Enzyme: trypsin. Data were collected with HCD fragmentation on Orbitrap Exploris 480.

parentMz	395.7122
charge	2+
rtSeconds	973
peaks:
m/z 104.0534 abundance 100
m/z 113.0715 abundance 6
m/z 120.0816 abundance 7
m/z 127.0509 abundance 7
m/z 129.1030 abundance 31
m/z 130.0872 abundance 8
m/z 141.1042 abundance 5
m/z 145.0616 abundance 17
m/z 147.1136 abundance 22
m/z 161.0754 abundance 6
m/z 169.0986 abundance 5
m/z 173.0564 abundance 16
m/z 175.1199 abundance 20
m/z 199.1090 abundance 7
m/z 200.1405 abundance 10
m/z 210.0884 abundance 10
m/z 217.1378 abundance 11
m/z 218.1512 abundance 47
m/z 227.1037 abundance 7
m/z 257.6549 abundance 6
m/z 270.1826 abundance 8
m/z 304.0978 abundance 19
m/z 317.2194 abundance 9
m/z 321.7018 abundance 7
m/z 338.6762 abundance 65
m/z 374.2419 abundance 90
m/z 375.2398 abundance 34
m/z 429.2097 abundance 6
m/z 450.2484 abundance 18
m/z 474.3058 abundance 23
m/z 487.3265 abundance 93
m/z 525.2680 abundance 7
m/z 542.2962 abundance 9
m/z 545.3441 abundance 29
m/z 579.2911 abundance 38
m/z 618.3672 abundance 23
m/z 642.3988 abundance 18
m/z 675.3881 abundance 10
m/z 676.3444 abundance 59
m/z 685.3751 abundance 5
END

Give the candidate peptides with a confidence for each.
  DGMIGVAK, probability 0.99

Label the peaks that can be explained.
y1 147.11; y2 218.15; y3 317.22; y4 374.24; y5 487.33; y6 618.37; y7 675.39; b2 173.06; b3 304.10; y1-H2O 129.10; y1-NH3 130.09; y2-H2O 200.14; a2 145.06; internal IGV 270.18; immonium M 104.05
Apparently also in the isolation window: GKENLPAVTVR (3+, m/z 395.23): y1 175.12; y3 375.24; b4 429.21; y4 474.31; b5 542.30; y5 545.34; y6 642.40